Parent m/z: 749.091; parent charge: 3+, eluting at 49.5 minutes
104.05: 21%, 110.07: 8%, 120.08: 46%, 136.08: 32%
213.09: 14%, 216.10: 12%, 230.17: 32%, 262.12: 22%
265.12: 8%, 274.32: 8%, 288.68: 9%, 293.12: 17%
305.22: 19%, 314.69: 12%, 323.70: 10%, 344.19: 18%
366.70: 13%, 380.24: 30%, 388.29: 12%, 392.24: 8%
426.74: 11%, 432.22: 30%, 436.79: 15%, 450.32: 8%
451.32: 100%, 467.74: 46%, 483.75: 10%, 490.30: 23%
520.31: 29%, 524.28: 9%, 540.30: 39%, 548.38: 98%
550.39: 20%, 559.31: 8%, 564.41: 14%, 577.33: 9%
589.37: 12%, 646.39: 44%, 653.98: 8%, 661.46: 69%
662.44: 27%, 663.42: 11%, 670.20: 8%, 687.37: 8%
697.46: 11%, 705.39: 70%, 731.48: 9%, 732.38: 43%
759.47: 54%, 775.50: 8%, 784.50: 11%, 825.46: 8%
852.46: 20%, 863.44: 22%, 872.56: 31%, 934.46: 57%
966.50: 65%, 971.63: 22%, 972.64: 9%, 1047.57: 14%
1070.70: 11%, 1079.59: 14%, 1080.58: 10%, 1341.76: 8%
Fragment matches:
451.32 y1 +K[+304.2071]
548.38 y2 +P
775.50 y4 +IN
490.30 b2 +[+304.2071]-GQ
577.33 b3 +S
705.39 b4 +Q
852.46 b5 +F
966.50 b6 +N
1079.59 b7 +I
559.31 b3-H2O
687.37 b4-H2O
120.08 Imm-F
136.08 Imm-Y
305.22 intact tag
First choice: [+304.2071]-GQSQFNIYEVINPK[+304.2071] (very likely)
Mods: a TMTpro tag on the N-terminus and a TMTpro tag on K14 | Chemical formula: C90[13C]14H163N21[15N]4O29 | Calculated monoisotopic mass: 2244.2400 Da | Explained intensity: 35% | Bonds covered: 9 of 13 | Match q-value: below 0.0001 | Source protein: Copine-5 (Cpne5, Q8JZW4) | Residues: 277-290 | Protein's organism: Mus musculus | Neutral mass: 2244.251 Da | Residues the ladder does not order: G1-Q2, Y8-V10, I11-N12
Apparently also in the isolation window: [+304.2071]-GVQGIIVVNTEGIPIK[+304.2071] (3+), giving y2 564.41, b4 646.39, y3 661.46, b5 759.47, b6 872.56, b7 971.63, b8 1070.70

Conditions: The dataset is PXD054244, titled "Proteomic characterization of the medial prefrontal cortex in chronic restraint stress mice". Source organism: Mus musculus. Protease: trypsin. Spectra were acquired on Orbitrap Fusion Lumos.